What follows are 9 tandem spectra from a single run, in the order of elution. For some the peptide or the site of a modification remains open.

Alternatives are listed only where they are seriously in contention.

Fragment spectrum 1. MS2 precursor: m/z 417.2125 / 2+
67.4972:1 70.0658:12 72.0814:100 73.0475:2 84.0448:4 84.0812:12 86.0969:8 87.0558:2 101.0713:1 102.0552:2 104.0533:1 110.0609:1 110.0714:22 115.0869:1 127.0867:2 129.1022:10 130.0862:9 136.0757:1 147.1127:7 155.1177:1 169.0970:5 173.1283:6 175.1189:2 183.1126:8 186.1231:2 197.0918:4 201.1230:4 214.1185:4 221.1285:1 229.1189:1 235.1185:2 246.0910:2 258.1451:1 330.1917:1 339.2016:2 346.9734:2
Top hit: VNMNVEK (85%)
Formula: C34H60N10O12S
Calculated mass: 832.4113 Da
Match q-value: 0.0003
Neutral mass: 832.410 Da
Residues the ladder does not order: V1-N2, M3-E6
Ion assignments:
67.4972 1 unassigned
70.0658 12 unassigned
72.0814 100 Imm-V
73.0475 2 unassigned
84.0448 4 Imm-E-18
84.0812 12 Imm-K-17
86.0969 8 unassigned
87.0558 2 Imm-N
101.0713 1 unassigned
102.0552 2 Imm-E
104.0533 1 Imm-M
110.0609 1 unassigned
110.0714 22 unassigned
115.0869 1 unassigned
127.0867 2 unassigned
129.1022 10 y1-18
130.0862 9 y1-17
136.0757 1 unassigned
147.1127 7 y1
155.1177 1 unassigned
169.0970 5 unassigned
173.1283 6 unassigned
175.1189 2 unassigned
183.1126 8 unassigned
186.1231 2 a2
197.0918 4 b2-17
201.1230 4 internal VE-28
214.1185 4 b2
221.1285 1 unassigned
229.1189 1 internal VE
235.1185 2 unassigned
246.0910 2 internal NM
258.1451 1 y2-18
330.1917 1 unassigned
339.2016 2 unassigned
346.9734 2 unassigned

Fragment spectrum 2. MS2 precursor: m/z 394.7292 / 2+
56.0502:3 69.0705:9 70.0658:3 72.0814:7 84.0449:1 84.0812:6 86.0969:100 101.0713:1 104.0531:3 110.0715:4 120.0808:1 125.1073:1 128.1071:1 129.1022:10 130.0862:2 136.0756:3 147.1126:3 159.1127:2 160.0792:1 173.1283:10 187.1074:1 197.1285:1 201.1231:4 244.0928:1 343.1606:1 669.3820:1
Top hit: ISVDQVK (80%)
Neutral mass: 787.444 Da
Ion assignments:
56.0502 3 unassigned
69.0705 9 unassigned
70.0658 3 unassigned
72.0814 7 Imm-V
84.0449 1 Imm-Q-17
84.0812 6 Imm-K-17
86.0969 100 Imm-L/I
101.0713 1 Imm-Q
104.0531 3 unassigned
110.0715 4 unassigned
120.0808 1 unassigned
125.1073 1 unassigned
128.1071 1 unassigned
129.1022 10 y1-18
130.0862 2 y1-17
136.0756 3 unassigned
147.1126 3 y1
159.1127 2 internal SV-28
160.0792 1 unassigned
173.1283 10 a2
187.1074 1 internal SV
197.1285 1 unassigned
201.1231 4 b2
244.0928 1 internal DQ
343.1606 1 internal VDQ
669.3820 1 unassigned

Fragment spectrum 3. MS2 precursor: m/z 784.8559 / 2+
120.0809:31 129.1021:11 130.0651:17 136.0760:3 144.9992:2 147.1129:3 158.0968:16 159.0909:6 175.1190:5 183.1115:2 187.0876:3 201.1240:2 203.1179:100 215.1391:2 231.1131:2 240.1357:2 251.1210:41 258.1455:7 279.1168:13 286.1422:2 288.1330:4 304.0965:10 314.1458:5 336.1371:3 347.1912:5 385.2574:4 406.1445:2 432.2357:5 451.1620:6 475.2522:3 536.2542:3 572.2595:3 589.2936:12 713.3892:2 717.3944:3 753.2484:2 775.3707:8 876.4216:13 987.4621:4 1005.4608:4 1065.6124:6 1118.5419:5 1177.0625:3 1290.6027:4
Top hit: FMGDIETWNQAEK (99%)
Formula: C69H101N17O23S
Calculated mass: 1567.6977 Da
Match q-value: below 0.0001
Neutral mass: 1567.697 Da
Residues the ladder does not order: F1-M2, A11-E12
Ion assignments:
120.0809 31 Imm-F
129.1021 11 y1-18
130.0651 17 unassigned
136.0760 3 unassigned
144.9992 2 unassigned
147.1129 3 y1
158.0968 16 unassigned
159.0909 6 Imm-W
175.1190 5 unassigned
183.1115 2 unassigned
187.0876 3 unassigned
201.1240 2 unassigned
203.1179 100 unassigned
215.1391 2 unassigned
231.1131 2 unassigned
240.1357 2 unassigned
251.1210 41 a2
258.1455 7 y2-18
279.1168 13 b2
286.1422 2 unassigned
288.1330 4 internal TW
304.0965 10 internal MGD
314.1458 5 internal NQA
336.1371 3 b3
347.1912 5 y3
385.2574 4 unassigned
406.1445 2 unassigned
432.2357 5 unassigned
451.1620 6 b4
475.2522 3 y4
536.2542 3 unassigned
572.2595 3 y5-17
589.2936 12 y5
713.3892 2 unassigned
717.3944 3 unassigned
753.2484 2 unassigned
775.3707 8 y6
876.4216 13 y7
987.4621 4 y8-18
1005.4608 4 y8
1065.6124 6 unassigned
1118.5419 5 y9
1177.0625 3 unassigned
1290.6027 4 y11

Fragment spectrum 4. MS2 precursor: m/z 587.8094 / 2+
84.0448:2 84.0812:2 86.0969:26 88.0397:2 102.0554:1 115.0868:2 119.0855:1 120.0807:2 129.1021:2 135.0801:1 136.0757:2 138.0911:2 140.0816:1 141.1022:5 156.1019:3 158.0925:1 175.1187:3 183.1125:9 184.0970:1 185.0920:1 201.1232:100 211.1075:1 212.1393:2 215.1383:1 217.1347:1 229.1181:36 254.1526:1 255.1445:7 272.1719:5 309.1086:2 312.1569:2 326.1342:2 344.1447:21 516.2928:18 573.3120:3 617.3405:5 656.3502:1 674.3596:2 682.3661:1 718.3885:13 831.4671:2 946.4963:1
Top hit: DLDITTPFPR (99%)
Formula: C53H83N13O17
Calculated mass: 1173.6030 Da
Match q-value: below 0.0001
Neutral mass: 1173.604 Da
Residues the ladder does not order: D1-L2, P7-F8
Ion assignments:
84.0448 2 unassigned
84.0812 2 unassigned
86.0969 26 Imm-L/I
88.0397 2 a1
102.0554 1 unassigned
115.0868 2 unassigned
119.0855 1 unassigned
120.0807 2 Imm-F
129.1021 2 unassigned
135.0801 1 unassigned
136.0757 2 unassigned
138.0911 2 unassigned
140.0816 1 unassigned
141.1022 5 unassigned
156.1019 3 unassigned
158.0925 1 y1-17
175.1187 3 y1
183.1125 9 unassigned
184.0970 1 unassigned
185.0920 1 unassigned
201.1232 100 a2
211.1075 1 b2-18
212.1393 2 unassigned
215.1383 1 internal IT
217.1347 1 unassigned
229.1181 36 b2
254.1526 1 unassigned
255.1445 7 y2-17
272.1719 5 y2
309.1086 2 unassigned
312.1569 2 unassigned
326.1342 2 b3-18
344.1447 21 b3
516.2928 18 y4
573.3120 3 unassigned
617.3405 5 y5
656.3502 1 unassigned
674.3596 2 unassigned
682.3661 1 unassigned
718.3885 13 y6
831.4671 2 y7
946.4963 1 y8

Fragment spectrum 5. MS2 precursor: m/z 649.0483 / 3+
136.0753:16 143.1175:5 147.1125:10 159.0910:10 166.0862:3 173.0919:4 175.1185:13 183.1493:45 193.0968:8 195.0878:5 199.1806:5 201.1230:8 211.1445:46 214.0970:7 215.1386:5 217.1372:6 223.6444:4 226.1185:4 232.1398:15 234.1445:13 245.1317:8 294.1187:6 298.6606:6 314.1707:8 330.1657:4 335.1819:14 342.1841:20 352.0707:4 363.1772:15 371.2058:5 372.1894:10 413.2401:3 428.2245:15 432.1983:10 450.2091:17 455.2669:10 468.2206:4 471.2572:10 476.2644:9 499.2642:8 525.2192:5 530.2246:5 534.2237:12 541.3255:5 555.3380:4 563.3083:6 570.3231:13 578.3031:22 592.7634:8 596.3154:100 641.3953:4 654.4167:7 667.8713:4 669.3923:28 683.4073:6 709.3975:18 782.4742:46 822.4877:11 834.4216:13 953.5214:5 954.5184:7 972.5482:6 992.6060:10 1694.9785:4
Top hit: GAKDVVVIPIMLLPAGHSK (99%)
Formula: C89H153N23O23S
Calculated mass: 1944.1230 Da
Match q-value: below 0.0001
Neutral mass: 1944.123 Da
Residues the ladder does not order: G1-D4, P9-I10
Ion assignments:
136.0753 16 unassigned
143.1175 5 unassigned
147.1125 10 y1
159.0910 10 unassigned
166.0862 3 unassigned
173.0919 4 unassigned
175.1185 13 unassigned
183.1493 45 internal IP-28
193.0968 8 unassigned
195.0878 5 internal GH
199.1806 5 unassigned
201.1230 8 unassigned
211.1445 46 internal IP
214.0970 7 unassigned
215.1386 5 unassigned
217.1372 6 internal IM-28
223.6444 4 unassigned
226.1185 4 internal PAG
232.1398 15 unassigned
234.1445 13 y2
245.1317 8 internal IM
294.1187 6 unassigned
298.6606 6 y6^2+
314.1707 8 internal DVV
330.1657 4 unassigned
335.1819 14 unassigned
342.1841 20 internal PIM
352.0707 4 unassigned
363.1772 15 internal PAGH
371.2058 5 y3
372.1894 10 b4
413.2401 3 internal DVVV
428.2245 15 y4
432.1983 10 unassigned
450.2091 17 internal PAGHS
455.2669 10 internal IPIM
468.2206 4 unassigned
471.2572 10 b5
476.2644 9 unassigned
499.2642 8 y5
525.2192 5 unassigned
530.2246 5 unassigned
534.2237 12 unassigned
541.3255 5 unassigned
555.3380 4 unassigned
563.3083 6 unassigned
570.3231 13 b6
578.3031 22 y6-18
592.7634 8 unassigned
596.3154 100 y6
641.3953 4 a7
654.4167 7 unassigned
667.8713 4 unassigned
669.3923 28 b7
683.4073 6 unassigned
709.3975 18 y7
782.4742 46 b8
822.4877 11 y8
834.4216 13 unassigned
953.5214 5 y9
954.5184 7 unassigned
972.5482 6 unassigned
992.6060 10 b10
1694.9785 4 b17-17

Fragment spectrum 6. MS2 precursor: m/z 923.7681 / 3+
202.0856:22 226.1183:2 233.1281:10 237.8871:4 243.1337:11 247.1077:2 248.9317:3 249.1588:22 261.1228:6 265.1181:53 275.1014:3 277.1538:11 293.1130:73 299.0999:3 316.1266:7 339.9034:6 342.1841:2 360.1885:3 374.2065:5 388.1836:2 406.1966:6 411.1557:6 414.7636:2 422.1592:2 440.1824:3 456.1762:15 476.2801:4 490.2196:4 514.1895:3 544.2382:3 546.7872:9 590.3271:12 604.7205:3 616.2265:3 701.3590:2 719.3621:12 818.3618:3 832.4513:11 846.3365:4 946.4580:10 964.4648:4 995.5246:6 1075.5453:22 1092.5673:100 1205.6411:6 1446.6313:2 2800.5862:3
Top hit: YEYLEFSTTDSNNIPYLENSNKK (90%)
Formula: C123H181N29O44
Calculated mass: 2768.2817 Da
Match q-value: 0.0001
Neutral mass: 2768.282 Da
Residues the ladder does not order: Y1-E2, L4-N13, S20-K23
Ion assignments:
202.0856 22 unassigned
226.1183 2 unassigned
233.1281 10 internal PY-28
237.8871 4 unassigned
243.1337 11 internal LE
247.1077 2 unassigned
248.9317 3 unassigned
249.1588 22 internal YL-28
261.1228 6 internal PY
265.1181 53 a2
275.1014 3 b2-18
277.1538 11 internal YL
293.1130 73 b2
299.0999 3 unassigned
316.1266 7 internal SNN
339.9034 6 unassigned
342.1841 2 unassigned
360.1885 3 y6^2+
374.2065 5 internal IPY
388.1836 2 internal EYL-18
406.1966 6 internal EYL
411.1557 6 unassigned
414.7636 2 unassigned
422.1592 2 unassigned
440.1824 3 unassigned
456.1762 15 b3
476.2801 4 y4
490.2196 4 unassigned
514.1895 3 unassigned
544.2382 3 unassigned
546.7872 9 y9^2+
590.3271 12 y5
604.7205 3 unassigned
616.2265 3 unassigned
701.3590 2 y6-18
719.3621 12 y6
818.3618 3 unassigned
832.4513 11 y7
846.3365 4 unassigned
946.4580 10 unassigned
964.4648 4 unassigned
995.5246 6 y8
1075.5453 22 y9-17
1092.5673 100 y9
1205.6411 6 y10
1446.6313 2 unassigned
2800.5862 3 unassigned

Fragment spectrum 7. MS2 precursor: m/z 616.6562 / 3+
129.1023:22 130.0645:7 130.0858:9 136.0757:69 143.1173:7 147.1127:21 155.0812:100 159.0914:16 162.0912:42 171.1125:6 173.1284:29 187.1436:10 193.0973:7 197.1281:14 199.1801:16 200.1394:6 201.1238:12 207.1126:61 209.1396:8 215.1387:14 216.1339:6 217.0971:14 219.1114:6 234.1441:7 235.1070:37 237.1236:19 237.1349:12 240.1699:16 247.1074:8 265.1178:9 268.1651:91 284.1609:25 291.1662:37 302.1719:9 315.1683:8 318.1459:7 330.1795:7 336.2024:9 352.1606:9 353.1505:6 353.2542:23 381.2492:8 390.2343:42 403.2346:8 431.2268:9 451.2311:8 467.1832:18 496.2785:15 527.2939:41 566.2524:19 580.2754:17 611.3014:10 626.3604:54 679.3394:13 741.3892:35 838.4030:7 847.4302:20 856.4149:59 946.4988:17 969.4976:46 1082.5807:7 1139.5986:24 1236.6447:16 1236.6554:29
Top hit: FSITYPGLIDDVHVGSK (99%)
Formula: C85H130N20O26
Calculated mass: 1846.9465 Da
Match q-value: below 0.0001
Neutral mass: 1846.947 Da
Residues the ladder does not order: F1-S2, I3-Y5
Ion assignments:
129.1023 22 y1-18
130.0645 7 unassigned
130.0858 9 y1-17
136.0757 69 Imm-Y
143.1173 7 internal GL-28
147.1127 21 y1
155.0812 100 internal PG
159.0914 16 unassigned
162.0912 42 unassigned
171.1125 6 internal GL
173.1284 29 internal SI-28
187.1436 10 internal IT-28
193.0973 7 unassigned
197.1281 14 internal IT-18
199.1801 16 unassigned
200.1394 6 unassigned
201.1238 12 internal SI
207.1126 61 a2
209.1396 8 internal VH-28
215.1387 14 internal IT
216.1339 6 y2-18
217.0971 14 b2-18
219.1114 6 unassigned
234.1441 7 y2
235.1070 37 b2
237.1236 19 internal TY-28
237.1349 12 internal VH
240.1699 16 unassigned
247.1074 8 internal TY-18
265.1178 9 internal TY
268.1651 91 internal PGL
284.1609 25 internal SIT-18
291.1662 37 y3
302.1719 9 internal SIT
315.1683 8 unassigned
318.1459 7 internal YPG
330.1795 7 b3-18
336.2024 9 internal VHV
352.1606 9 internal DVH
353.1505 6 unassigned
353.2542 23 unassigned
381.2492 8 internal PGLI
390.2343 42 y4
403.2346 8 unassigned
431.2268 9 b4-18
451.2311 8 internal DVHV
467.1832 18 unassigned
496.2785 15 internal PGLID
527.2939 41 y5
566.2524 19 unassigned
580.2754 17 unassigned
611.3014 10 internal PGLIDD
626.3604 54 y6
679.3394 13 unassigned
741.3892 35 y7
838.4030 7 y8-18
847.4302 20 unassigned
856.4149 59 y8
946.4988 17 unassigned
969.4976 46 y9
1082.5807 7 y10
1139.5986 24 y11
1236.6447 16 unassigned
1236.6554 29 y12

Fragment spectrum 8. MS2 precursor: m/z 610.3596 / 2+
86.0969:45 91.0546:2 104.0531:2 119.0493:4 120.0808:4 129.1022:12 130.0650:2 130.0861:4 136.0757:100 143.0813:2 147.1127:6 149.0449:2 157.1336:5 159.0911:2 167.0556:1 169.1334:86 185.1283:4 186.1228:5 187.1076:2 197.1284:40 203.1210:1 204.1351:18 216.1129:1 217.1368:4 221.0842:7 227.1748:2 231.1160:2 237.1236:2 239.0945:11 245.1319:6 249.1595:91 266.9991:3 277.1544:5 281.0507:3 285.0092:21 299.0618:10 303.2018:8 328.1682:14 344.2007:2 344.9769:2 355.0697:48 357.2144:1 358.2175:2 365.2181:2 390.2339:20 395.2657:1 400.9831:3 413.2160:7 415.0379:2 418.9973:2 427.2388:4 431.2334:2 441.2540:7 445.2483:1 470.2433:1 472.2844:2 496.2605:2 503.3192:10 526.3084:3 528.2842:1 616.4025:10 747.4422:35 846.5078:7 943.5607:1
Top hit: YIPVMLISVGK (99%)
Formula: C58H98N12O14S
Calculated mass: 1218.7046 Da
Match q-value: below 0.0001
Neutral mass: 1218.705 Da
Residues the ladder does not order: Y1-I2
Ion assignments:
86.0969 45 Imm-L/I
91.0546 2 unassigned
104.0531 2 Imm-M
119.0493 4 unassigned
120.0808 4 unassigned
129.1022 12 y1-18
130.0650 2 unassigned
130.0861 4 y1-17
136.0757 100 Imm-Y
143.0813 2 unassigned
147.1127 6 y1
149.0449 2 unassigned
157.1336 5 unassigned
159.0911 2 unassigned
167.0556 1 unassigned
169.1334 86 internal PV-28
185.1283 4 unassigned
186.1228 5 y2-18
187.1076 2 y2-17
197.1284 40 internal PV
203.1210 1 internal VM-28
204.1351 18 y2
216.1129 1 unassigned
217.1368 4 internal ML-28
221.0842 7 unassigned
227.1748 2 internal LI
231.1160 2 internal VM
237.1236 2 unassigned
239.0945 11 unassigned
245.1319 6 internal ML
249.1595 91 a2
266.9991 3 unassigned
277.1544 5 b2
281.0507 3 unassigned
285.0092 21 unassigned
299.0618 10 unassigned
303.2018 8 y3
328.1682 14 internal PVM
344.2007 2 internal VML
344.9769 2 unassigned
355.0697 48 unassigned
357.2144 1 internal ISVG
358.2175 2 internal MLI
365.2181 2 y7-18^2+
390.2339 20 y4
395.2657 1 unassigned
400.9831 3 unassigned
413.2160 7 unassigned
415.0379 2 unassigned
418.9973 2 unassigned
427.2388 4 unassigned
431.2334 2 unassigned
441.2540 7 internal IPVM
445.2483 1 internal MLIS
470.2433 1 unassigned
472.2844 2 y9^2+
496.2605 2 unassigned
503.3192 10 y5
526.3084 3 unassigned
528.2842 1 unassigned
616.4025 10 y6
747.4422 35 y7
846.5078 7 y8
943.5607 1 y9

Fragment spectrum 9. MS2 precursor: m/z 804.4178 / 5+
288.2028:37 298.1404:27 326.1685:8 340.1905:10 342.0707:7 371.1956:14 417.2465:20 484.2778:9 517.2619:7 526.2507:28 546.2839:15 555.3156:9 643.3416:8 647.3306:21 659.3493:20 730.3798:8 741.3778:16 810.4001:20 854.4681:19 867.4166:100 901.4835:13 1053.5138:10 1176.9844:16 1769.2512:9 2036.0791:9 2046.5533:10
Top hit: IAAEVIAGEPAEIDYLGIPAVVFSEPELASVGYTEAQAK (60%)
Neutral mass: 4017.053 Da
Ion assignments:
288.2028 37 unassigned
298.1404 27 internal EPA
326.1685 8 unassigned
340.1905 10 unassigned
342.0707 7 unassigned
371.1956 14 unassigned
417.2465 20 y4
484.2778 9 b5
517.2619 7 unassigned
526.2507 28 internal PAEID
546.2839 15 y5
555.3156 9 unassigned
643.3416 8 unassigned
647.3306 21 y6
659.3493 20 unassigned
730.3798 8 unassigned
741.3778 16 unassigned
810.4001 20 y7
854.4681 19 b9
867.4166 100 y8
901.4835 13 unassigned
1053.5138 10 y10
1176.9844 16 unassigned
1769.2512 9 unassigned
2036.0791 9 unassigned
2046.5533 10 unassigned

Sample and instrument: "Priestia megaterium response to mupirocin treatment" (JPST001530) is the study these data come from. Source species: Priestia megaterium NBRC 15308 = ATCC 14581. Experimental condition: strain: NBRC 15308 (ATCC 14581). The proteins underwent trypsin digestion. The spectra were recorded on Q Exactive.